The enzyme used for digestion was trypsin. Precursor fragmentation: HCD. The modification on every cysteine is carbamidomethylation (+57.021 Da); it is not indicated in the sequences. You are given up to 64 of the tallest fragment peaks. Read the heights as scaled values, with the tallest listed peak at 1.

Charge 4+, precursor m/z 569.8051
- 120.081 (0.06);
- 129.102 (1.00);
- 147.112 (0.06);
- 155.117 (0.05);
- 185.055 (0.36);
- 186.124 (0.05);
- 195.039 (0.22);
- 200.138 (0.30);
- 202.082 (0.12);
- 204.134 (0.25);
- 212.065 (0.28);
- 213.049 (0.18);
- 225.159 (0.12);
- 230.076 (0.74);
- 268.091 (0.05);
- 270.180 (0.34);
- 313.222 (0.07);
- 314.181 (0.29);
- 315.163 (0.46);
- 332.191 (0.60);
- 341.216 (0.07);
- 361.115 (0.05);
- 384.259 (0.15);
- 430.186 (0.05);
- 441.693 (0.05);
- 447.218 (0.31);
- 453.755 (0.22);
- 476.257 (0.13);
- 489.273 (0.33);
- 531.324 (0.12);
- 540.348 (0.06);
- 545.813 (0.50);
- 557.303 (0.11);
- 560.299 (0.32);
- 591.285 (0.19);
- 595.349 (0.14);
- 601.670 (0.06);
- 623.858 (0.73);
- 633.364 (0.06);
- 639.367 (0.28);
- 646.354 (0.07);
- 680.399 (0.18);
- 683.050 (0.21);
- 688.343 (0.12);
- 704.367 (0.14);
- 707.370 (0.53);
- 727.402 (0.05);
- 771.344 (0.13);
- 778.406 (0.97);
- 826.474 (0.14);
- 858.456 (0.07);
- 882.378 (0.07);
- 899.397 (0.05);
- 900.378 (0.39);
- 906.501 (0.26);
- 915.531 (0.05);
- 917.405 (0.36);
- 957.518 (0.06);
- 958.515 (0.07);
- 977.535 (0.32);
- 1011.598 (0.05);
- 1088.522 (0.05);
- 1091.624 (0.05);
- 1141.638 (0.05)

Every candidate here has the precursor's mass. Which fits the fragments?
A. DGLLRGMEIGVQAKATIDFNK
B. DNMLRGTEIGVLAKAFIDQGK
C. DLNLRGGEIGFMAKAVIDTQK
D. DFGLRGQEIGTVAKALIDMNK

Option B: DNMLRGTEIGVLAKAFIDQGK. Compare the matched b and y ions: 2 for A, 21 for B, 1 for C and 1 for D.

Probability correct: 99%
Peak annotations: y1 at 147.112, y2 at 204.134, y3 at 332.191, y4 at 447.218, y5 at 560.299, y6 at 707.370, y7 at 778.406, y8 at 906.501, y8²⁺ at 453.755, y9 at 977.535, y9²⁺ at 489.273, y10²⁺ at 545.813, y11²⁺ at 595.349, y12²⁺ at 623.858, y13²⁺ at 680.399, y17³⁺ at 601.670, y18³⁺ at 639.367, y19³⁺ at 683.050, b2 at 230.076, b3 at 361.115, b8 at 917.405, y1-H2O at 129.102, y2-H2O at 186.124, y3-H2O at 314.181, y3-NH3 at 315.163, b2-H2O at 212.065, b2-NH3 at 213.049, b7-NH3 at 771.344, b8-H2O at 899.397, b8-NH3 at 900.378, a2 at 202.082, internal AK at 200.138, internal IGV at 270.180, internal LAK at 313.222, internal GVLA at 341.216, internal LAKA at 384.259, immonium F at 120.081